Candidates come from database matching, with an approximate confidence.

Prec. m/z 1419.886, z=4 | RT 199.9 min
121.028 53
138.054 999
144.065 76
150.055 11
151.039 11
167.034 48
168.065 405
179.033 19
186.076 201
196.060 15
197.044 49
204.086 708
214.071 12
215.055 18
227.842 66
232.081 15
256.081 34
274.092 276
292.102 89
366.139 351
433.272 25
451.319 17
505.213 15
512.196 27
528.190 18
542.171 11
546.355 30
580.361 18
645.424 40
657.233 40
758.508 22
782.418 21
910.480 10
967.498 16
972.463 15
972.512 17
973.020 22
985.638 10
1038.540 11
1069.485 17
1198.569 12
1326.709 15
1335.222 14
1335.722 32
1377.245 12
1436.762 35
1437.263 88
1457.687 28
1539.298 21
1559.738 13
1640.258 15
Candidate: [+304.2071]-QLVLN[+3007.0580]LTGNTLC[+57.0215]AGGASDEK[+304.2071] - 0.90
Mods: a TMTpro tag on the N-terminus, an N-glycan of composition HexNAc5Hex6Fuc1NeuAc3 on N5, carbamidomethylation on C12 and a TMTpro tag on K20
Monoisotopic mass: 5675.4931 Da
Backbone bonds with an ion: 12 of 19
Protein match: Podocalyxin (PODXL, O00592)
Position in protein: 356-375
Taxon: Homo sapiens
Stretches of unproven order: N5-L6, T7-L11, G15-A16, S17-D18
Fragment assignments:
121.028 53 ?
138.054 999 HexNAc fragment oxonium
144.065 76 HexNAc fragment oxonium
150.055 11 ?
151.039 11 ?
167.034 48 ?
168.065 405 HexNAc-2H2O oxonium
179.033 19 ?
186.076 201 HexNAc-H2O oxonium
196.060 15 ?
197.044 49 ?
204.086 708 HexNAc oxonium
214.071 12 ?
215.055 18 ?
227.842 66 ?
232.081 15 ?
256.081 34 ?
274.092 276 NeuAc-H2O oxonium
292.102 89 NeuAc oxonium
366.139 351 HexHexNAc oxonium
433.272 25 b1
451.319 17 y1
505.213 15 ?
512.196 27 HexHexNAcFuc oxonium
528.190 18 Hex2HexNAc oxonium
542.171 11 ?
546.355 30 b2
580.361 18 y2
645.424 40 b3
657.233 40 HexHexNAcNeuAc oxonium
758.508 22 b4
782.418 21 y4
910.480 10 y6
967.498 16 y7
972.463 15 ?
972.512 17 ?
973.020 22 ?
985.638 10 b6
1038.540 11 y8
1069.485 17 ?
1198.569 12 y9
1326.709 15 ?
1335.222 14 Y0^2
1335.722 32 Y0^2 isotope
1377.245 12 ?
1436.762 35 Y1^2
1437.263 88 Y1^2 isotope
1457.687 28 ?
1539.298 21 ?
1559.738 13 ?
1640.258 15 ?

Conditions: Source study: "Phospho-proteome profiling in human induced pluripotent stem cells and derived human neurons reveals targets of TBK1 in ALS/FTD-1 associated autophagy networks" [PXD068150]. The sample is from Homo sapiens. The protease here was trypsin. Peptide fragmentation: HCD.